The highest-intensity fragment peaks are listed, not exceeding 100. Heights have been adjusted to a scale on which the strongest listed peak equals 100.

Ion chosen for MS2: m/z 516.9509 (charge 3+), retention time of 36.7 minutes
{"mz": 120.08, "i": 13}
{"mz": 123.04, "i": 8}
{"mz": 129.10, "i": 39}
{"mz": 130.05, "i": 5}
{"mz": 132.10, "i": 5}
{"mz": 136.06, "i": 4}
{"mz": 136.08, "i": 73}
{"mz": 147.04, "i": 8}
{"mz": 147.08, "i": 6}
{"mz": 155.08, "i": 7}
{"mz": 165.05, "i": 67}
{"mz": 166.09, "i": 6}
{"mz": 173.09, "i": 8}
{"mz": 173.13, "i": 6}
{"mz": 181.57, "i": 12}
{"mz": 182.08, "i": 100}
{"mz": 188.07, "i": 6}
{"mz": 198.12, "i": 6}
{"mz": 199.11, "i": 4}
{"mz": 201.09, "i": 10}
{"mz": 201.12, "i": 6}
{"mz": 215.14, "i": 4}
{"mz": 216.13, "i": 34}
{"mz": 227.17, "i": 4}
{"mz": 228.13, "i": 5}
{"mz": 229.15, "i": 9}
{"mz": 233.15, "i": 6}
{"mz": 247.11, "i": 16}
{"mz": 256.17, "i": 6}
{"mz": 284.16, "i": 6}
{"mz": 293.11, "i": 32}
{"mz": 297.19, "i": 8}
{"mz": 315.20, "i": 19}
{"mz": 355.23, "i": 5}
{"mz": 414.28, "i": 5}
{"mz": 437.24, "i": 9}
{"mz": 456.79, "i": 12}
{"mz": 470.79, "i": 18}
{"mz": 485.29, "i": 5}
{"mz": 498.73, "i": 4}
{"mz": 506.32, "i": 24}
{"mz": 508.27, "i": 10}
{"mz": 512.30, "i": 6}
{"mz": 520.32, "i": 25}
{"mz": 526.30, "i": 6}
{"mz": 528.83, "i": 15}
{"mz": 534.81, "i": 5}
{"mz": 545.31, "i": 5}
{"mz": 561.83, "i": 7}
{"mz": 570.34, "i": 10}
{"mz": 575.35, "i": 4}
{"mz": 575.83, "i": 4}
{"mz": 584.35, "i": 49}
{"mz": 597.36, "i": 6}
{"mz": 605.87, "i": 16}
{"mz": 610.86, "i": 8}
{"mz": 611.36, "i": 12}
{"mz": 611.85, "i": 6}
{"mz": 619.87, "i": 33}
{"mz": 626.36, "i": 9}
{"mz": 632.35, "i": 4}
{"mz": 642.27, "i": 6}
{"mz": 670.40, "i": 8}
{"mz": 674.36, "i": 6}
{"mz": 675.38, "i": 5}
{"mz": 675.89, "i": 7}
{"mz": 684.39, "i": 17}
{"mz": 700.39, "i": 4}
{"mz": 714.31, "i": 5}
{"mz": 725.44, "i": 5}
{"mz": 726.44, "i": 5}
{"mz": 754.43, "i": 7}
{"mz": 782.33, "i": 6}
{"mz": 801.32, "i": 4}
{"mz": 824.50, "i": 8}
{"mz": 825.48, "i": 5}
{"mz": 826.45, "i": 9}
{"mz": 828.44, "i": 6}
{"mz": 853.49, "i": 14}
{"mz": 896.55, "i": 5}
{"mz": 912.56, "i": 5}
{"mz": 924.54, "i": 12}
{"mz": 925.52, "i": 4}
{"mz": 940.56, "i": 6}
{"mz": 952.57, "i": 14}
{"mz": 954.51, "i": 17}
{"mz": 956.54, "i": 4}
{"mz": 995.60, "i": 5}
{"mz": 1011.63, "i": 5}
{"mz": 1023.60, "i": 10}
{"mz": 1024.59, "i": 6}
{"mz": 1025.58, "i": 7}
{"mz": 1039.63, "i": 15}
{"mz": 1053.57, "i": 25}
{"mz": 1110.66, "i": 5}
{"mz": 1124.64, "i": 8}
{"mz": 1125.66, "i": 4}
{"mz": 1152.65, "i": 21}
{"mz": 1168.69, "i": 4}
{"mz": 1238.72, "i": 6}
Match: SKVVQERLVQAEY [very high]
Mods: none
Chemical formula: C68H113N19O22
Calculated monoisotopic mass: 1547.8308 Da
Share of listed intensity explained: 44%
Bond coverage: 8 of 12
Protein's organism: Homo sapiens
Peak assignments: 136.08 -> Imm-Y; 173.09 -> int(AE-CO); 182.08 -> y1; 198.12 -> b2-H2O; 199.11 -> b2-NH3; 201.09 -> int(AE); 216.13 -> b2; 228.13 -> int(VQ); 293.11 -> y2-H2O; 297.19 -> b3-H2O; 315.20 -> b3; 414.28 -> b4; 470.79 -> b8++; 520.32 -> b9++; 575.35 -> b10-H2O++; 584.35 -> b10++; 610.86 -> b11-H2O++; 611.36 -> b11-NH3++; 619.87 -> b11++; 675.38 -> b12-H2O++; 675.89 -> b12-H2O++ isotope; 684.39 -> b12++; 912.56 -> a8; 940.56 -> b8; 1011.63 -> a9; 1039.63 -> b9; 1238.72 -> b11

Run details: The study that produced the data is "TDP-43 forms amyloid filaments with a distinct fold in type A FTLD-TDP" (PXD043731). The material is from Homo sapiens. Cleaved with chymotrypsin. Spectra from Orbitrap Eclipse, fragmentation method HCD.